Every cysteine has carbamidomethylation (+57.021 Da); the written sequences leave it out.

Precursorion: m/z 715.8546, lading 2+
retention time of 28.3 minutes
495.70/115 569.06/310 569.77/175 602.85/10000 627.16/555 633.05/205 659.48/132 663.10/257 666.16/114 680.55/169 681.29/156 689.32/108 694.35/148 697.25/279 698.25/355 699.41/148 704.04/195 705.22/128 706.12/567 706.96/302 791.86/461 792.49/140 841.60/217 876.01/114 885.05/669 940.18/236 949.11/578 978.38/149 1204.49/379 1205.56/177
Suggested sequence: LLPEGDDESSAAVK
Estimated confidence: low, 60%
Close rivals: none in contention
Neutral mass: 1429.695 Da
Peak annotations: y12 2+ (602.85), y12 (1204.49), y12 isotope (1205.56)

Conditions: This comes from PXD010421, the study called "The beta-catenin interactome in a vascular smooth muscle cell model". The sample was taken from Rattus norvegicus. Experimental condition: strain: A10 (ATCC CRL-1476); material: aortic vascular smooth muscle cells; medium: high glucose DMEM with 10% fetal bovine serum; treatment: rabbit serum control pull-down; extract: immunoprecipitate eluate. Protease used: trypsin. The fragmentation method was CID, and the measurements were made on LTQ Orbitrap Elite. MS2 resolution: low (0.5 m/z tolerance).